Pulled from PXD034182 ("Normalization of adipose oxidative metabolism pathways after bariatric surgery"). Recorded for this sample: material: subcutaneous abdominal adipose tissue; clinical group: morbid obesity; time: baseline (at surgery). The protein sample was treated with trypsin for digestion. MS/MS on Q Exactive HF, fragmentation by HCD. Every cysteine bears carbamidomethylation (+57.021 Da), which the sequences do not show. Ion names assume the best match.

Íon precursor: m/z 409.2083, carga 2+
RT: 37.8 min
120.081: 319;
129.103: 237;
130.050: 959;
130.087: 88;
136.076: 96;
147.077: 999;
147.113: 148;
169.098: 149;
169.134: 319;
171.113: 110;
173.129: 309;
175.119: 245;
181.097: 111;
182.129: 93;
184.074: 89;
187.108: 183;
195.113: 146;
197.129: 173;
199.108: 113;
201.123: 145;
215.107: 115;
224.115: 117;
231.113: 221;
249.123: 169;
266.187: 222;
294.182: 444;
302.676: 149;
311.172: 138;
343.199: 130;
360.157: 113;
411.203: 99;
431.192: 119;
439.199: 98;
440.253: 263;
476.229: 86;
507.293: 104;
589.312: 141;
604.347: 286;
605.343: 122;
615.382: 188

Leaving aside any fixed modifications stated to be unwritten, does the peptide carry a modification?
Modifications to report: none.

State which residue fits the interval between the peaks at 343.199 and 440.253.
Peak-to-peak difference 97.054; matches proline (P), residue mass 97.053.

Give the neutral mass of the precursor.
Computed: 816.402 Da. Method: (m/z − 1.00728) × 2.

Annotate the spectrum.
y1 +Q (147.08); y3 +PV (343.20); y4 +P (440.25); y1-NH3 (130.05); b3-H2O (360.16); a2 (249.12); int. PPV (294.18); Imm-F (120.08)

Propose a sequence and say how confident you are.
1. EFTPPVQ (probable)

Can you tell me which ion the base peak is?
The signal at m/z 147.077 is annotated y1: the last residue (Q), charge 1+.